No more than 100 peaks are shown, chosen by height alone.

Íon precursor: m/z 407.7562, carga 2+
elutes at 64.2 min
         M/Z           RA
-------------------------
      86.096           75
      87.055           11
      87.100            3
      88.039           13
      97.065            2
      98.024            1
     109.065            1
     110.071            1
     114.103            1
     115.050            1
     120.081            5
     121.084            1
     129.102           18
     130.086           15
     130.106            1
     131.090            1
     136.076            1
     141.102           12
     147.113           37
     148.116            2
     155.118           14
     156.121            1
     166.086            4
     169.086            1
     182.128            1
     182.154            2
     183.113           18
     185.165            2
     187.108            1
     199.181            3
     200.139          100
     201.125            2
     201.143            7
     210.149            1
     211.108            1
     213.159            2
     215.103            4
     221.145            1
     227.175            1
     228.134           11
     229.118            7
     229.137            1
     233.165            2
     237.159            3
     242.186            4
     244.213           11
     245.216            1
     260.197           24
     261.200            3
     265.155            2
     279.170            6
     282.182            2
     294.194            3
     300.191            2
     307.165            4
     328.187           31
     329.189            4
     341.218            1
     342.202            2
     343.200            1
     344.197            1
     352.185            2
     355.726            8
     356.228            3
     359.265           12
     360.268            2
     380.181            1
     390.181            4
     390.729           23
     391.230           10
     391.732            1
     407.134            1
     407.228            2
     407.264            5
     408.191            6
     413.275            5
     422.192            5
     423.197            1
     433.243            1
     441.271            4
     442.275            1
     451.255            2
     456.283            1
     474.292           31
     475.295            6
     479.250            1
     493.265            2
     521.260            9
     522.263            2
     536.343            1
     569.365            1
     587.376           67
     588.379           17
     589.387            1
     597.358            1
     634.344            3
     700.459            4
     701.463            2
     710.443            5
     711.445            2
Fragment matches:
mz,ion
147.113,y1
260.197,y2
359.265,y3
474.292,y4
587.376,y5
294.194,y5++
700.459,y6
228.134,b2
341.218,b3
129.102,y1-H2O
130.086,y1-NH3
242.186,y2-H2O
456.283,y4-H2O
569.365,y5-H2O
211.108,b2-NH3
87.055,a1
200.139,a2
185.165,int. VI-CO
187.108,int. DV-CO
199.181,int. IL-CO
201.125,int. LD-CO
213.159,int. VI
215.103,int. DV
227.175,int. IL
229.118,int. LD
328.187,int. LDV
342.202,int. ILD
441.271,int. ILDV
86.096,immonium L/I
88.039,immonium D
87.100,immonium L/I 13C
130.106,y1-H2O 13C
131.090,y1-NH3 13C
148.116,y1 13C
201.143,a2 13C
229.137,b2 13C
261.200,y2 13C
329.189,int. LDV 13C
360.268,y3 13C
442.275,int. ILDV 13C
475.295,y4 13C
588.379,y5 13C
589.387,y5 13C2
701.463,y6 13C
Candidate: NILDVIK [toss-up, 50%] / NLIDVLK [toss-up, 50%]
Observed mass: 813.498 Da

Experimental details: The sample analysed here came from Entamoeba histolytica HM-1:IMSS. The sample: strain: HM-1:IMSS; material: trophozoites; genotype: empty vector (pEhEx-HA mock); treatment: DSP crosslinking; medium: BIS medium; extract: anti-HA co-immunoprecipitation eluate. Peptides were produced with trypsin as the protease. Mass spectrometer used: Orbitrap Fusion Lumos.